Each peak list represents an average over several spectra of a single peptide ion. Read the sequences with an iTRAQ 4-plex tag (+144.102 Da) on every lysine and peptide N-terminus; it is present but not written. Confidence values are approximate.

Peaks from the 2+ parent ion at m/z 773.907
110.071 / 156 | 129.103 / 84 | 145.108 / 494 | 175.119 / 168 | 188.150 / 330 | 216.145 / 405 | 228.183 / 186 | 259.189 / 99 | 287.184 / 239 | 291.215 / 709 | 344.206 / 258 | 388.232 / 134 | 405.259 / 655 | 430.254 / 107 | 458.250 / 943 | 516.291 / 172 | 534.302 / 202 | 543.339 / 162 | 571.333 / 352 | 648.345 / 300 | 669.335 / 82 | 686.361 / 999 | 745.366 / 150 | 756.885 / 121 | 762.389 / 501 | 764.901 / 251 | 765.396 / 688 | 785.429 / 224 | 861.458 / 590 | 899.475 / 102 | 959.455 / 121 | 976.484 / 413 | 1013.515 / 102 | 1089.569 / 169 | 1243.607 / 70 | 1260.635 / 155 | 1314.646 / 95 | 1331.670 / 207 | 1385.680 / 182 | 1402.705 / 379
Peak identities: 686.361 (b6+), 458.250 (b4+), 291.215 (y1+), 765.396 (precursor-NH3++), 405.259 (y2+), 861.458 (y6+), 762.389 (y5+), 145.108 (whole tag), 976.484 (y7+), 216.145 (b1+), 571.333 (b5+), 188.150 (a1+), 648.345 (y4+), 344.206 (b3+), 764.901 (precursor-H2O++), 287.184 (b2+), 785.429 (b7+), 1331.670 (y11+), 534.302 (y3+), 516.291 (y3-H2O+), 1089.569 (y8+), 543.339 (a5+), 1260.635 (y10+), 745.366 (y5-NH3+), 388.232 (y2-NH3+), 959.455 (y7-NH3+), 430.254 (a4+), 899.475 (b8+), 1013.515 (b9+), 259.189 (a2+), 1314.646 (y11-NH3+), 669.335 (b6-NH3+), 1243.607 (y10-NH3+)
Possible identities:
- AAGNLDVNNENK [0.99]
Molecular formula: C58[13C]6H107N19[15N]2O23; Share of listed intensity explained: 89%; Order not fixed by the main ion series: none

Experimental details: Origin (species): Plasmodium falciparum. Fragmentation mode: HCD.